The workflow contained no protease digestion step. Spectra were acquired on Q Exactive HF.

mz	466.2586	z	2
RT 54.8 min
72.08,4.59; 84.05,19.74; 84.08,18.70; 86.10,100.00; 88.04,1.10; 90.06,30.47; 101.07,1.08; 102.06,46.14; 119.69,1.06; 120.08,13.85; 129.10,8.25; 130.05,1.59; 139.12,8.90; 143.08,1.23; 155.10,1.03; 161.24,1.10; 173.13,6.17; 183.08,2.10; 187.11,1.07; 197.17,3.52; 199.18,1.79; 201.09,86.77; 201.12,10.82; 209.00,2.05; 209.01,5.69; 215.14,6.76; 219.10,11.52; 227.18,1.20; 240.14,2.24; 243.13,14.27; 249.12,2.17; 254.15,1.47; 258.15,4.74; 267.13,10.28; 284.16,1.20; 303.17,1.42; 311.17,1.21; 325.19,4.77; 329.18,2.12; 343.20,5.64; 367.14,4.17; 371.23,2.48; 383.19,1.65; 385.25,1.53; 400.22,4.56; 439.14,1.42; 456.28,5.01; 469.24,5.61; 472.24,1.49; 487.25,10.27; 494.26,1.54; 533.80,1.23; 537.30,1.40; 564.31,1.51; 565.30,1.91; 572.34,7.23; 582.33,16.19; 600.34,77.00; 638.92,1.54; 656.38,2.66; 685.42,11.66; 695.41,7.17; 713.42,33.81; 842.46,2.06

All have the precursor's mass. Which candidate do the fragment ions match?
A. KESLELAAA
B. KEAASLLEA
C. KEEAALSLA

B (KEAASLLEA). Matched b and y ions stand at 3 for A, 9 for B and 3 for C.

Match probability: 99%
Marked peaks: imm. E-H2O 84.05, imm. K-NH3 84.08, imm. L/I 86.10, y1 90.06, imm. E 102.06, internal AA 143.08, internal SL-CO 173.13, internal LL-CO 199.18, y2-H2O 201.09, internal SL 201.12, internal LE-CO 215.14, y2 219.10, internal LL 227.18, b2-H2O 240.14, internal LE 243.13, b2 258.15, b3-H2O 311.17, b3 329.18, internal AASL 343.20, b4-NH3 383.19, internal ASLL 385.25, b4 400.22, b5-H2O 469.24, b5 487.25, a6 572.34, b6-H2O 582.33, b6 600.34, a7 685.42, b7-H2O 695.41, b7 713.42, b8 842.46